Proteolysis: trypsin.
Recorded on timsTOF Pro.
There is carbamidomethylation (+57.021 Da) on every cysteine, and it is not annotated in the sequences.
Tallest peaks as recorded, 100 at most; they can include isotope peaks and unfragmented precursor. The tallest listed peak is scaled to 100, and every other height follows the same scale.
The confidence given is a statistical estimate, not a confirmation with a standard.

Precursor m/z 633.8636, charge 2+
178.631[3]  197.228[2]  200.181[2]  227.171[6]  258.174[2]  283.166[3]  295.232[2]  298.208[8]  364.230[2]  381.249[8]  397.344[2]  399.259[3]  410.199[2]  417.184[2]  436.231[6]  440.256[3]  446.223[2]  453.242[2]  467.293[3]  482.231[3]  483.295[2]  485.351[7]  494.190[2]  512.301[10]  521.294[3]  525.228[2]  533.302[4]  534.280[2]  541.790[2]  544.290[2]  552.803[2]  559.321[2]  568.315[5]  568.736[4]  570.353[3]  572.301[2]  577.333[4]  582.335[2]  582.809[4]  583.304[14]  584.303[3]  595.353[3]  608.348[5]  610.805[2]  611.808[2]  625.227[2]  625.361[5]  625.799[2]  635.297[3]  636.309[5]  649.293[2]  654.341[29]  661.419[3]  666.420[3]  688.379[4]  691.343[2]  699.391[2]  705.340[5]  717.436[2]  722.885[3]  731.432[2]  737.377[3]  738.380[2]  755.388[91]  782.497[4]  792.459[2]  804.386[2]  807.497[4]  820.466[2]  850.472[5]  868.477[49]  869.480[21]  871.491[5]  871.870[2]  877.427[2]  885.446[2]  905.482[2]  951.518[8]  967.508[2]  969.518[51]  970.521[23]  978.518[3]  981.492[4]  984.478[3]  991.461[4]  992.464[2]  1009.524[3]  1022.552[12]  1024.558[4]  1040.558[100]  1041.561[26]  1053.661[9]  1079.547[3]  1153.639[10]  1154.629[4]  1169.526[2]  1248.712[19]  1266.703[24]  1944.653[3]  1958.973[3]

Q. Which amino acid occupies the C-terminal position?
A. The residue is lysine (K).

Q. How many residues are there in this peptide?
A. A total of 12 residues.

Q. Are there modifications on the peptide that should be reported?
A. None to report.

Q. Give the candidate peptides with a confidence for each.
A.
- LLATLTAFTTSK (very strong)

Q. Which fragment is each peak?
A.
ion	m/z
b2	227.171
b3	298.208
b4-H2O	381.249
b4	399.259
y4	436.231
y11-H2O++	568.315
y11++	577.333
y5	583.304
y5 13C	584.303
p-NH3++	625.361
y6	654.341
b7-H2O	666.420
y7-H2O	737.377
y7-H2O 13C	738.380
y7	755.388
y8-H2O	850.472
y8	868.477
y8 13C	869.480
y9-H2O	951.518
y9	969.518
y9 13C	970.521
y10-H2O	1022.552
y10	1040.558
y10 13C	1041.561
y11	1153.639